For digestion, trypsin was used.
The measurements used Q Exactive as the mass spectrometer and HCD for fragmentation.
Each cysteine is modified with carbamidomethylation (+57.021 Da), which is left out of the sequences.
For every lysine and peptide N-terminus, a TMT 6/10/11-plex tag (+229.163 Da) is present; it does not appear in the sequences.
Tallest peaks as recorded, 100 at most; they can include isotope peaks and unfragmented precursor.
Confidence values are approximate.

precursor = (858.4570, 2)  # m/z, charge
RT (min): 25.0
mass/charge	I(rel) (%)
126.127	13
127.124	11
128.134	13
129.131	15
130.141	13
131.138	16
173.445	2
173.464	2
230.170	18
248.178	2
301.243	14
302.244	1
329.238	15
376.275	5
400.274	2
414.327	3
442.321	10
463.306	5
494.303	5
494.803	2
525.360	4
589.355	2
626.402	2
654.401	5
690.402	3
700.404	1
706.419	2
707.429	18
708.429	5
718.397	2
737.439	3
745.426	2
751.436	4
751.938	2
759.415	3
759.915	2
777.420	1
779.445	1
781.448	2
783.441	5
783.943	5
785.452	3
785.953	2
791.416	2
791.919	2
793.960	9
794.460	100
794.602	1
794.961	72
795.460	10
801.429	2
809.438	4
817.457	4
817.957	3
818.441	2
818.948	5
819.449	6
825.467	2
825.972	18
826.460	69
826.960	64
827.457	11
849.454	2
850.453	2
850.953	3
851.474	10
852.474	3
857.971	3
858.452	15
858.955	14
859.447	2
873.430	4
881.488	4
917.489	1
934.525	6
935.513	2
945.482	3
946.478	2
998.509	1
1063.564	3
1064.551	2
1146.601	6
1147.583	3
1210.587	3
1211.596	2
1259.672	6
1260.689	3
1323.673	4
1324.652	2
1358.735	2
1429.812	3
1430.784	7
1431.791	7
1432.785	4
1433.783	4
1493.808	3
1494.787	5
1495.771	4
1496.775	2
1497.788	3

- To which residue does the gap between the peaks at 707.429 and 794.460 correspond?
  Gap 87.031: serine (S), residue mass 87.032.

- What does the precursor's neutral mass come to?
  1714.899 Da = 2 × (m/z − 1.00728).

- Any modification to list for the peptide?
  Yes. On the peptide: oxidation on M3 and oxidation on M5.

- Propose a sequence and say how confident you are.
  VLM[+15.9949]EM[+15.9949]GSPFSK 99%

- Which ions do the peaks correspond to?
  126.127	reporter ion
127.124	reporter ion
128.134	reporter ion
129.131	reporter ion
130.141	reporter ion
131.138	reporter ion
230.170	cleaved tag
301.243	a1
302.244	a1 iso1
329.238	b1
376.275	y1
414.327	a2
442.321	b2
463.306	y2
525.360	b3-CH4SO
589.355	b3
654.401	b4-CH4SO
690.402	y4-NH3
707.429	y4
708.429	y4 iso1
718.397	b4
794.460	y5
795.460	y5 iso1
826.460	prec-CH4SO(2+)
826.960	prec-CH4SO(2+) iso1
827.457	prec-CH4SO(2+) iso2
849.454	prec-H2O(2+)
851.474	y6
852.474	y6 iso1
858.452	prec(2+)
858.955	prec(2+) iso1
945.482	b7-CH4SO
946.478	b7-CH4SO iso1
998.509	y7
1063.564	y8-CH4SO
1210.587	y9-CH4SO
1211.596	y9-CH4SO iso1
1323.673	y10-CH4SO

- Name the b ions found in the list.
  b1, b2, b3 and b4.

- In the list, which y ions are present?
  y1, y2, y4, y5, y6 and y7.

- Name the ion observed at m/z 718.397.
  What appears at m/z 718.397 is b4, namely the first 4 residues (VLME), charge 1+.